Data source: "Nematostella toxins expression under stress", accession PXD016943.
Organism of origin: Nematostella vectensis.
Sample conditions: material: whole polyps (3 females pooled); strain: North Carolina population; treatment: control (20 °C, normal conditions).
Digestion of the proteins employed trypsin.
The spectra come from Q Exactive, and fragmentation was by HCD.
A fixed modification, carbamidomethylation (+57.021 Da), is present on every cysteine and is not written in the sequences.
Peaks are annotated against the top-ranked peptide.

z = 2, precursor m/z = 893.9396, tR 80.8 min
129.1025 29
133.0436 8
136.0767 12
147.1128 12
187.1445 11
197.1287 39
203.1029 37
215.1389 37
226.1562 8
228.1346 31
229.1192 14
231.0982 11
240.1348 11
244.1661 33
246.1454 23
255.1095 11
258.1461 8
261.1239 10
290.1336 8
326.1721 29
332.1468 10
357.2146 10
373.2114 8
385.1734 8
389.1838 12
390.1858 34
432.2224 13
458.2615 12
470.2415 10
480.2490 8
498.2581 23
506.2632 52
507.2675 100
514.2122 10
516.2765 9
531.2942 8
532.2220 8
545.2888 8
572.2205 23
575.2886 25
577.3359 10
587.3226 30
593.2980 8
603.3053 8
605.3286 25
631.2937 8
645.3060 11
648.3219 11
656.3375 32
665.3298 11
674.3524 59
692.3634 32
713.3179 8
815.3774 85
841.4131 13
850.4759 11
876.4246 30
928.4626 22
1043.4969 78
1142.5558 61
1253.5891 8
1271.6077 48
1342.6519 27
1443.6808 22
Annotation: 129.1025 y1-H2O, 147.1128 y1, 187.1445 a2, 197.1287 b2-H2O, 215.1389 b2, 226.1562 y2-H2O, 244.1661 y2, 326.1721 b3-H2O, 332.1468 int(TET), 373.2114 y3, 498.2581 b5-H2O, 516.2765 b5, 572.2205 int(PDTEE), 603.3053 y5, 645.3060 b6, 815.3774 y7, 928.4626 y8, 1043.4969 y9, 1142.5558 y10, 1253.5891 y11-H2O, 1271.6077 y11, 1342.6519 y12, 1443.6808 y13
Matches: {"LTETAEVDLPDTEEPK": 0.99}
Mods: none
Molecular formula: C76H123N17O32
Matched intensity: 45%
Cleavages seen: 12 of 15
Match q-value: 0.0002
Precursor neutral mass: 1785.865 Da
Order not shown by the fragments: L1-T2, P10-D11, T12-E13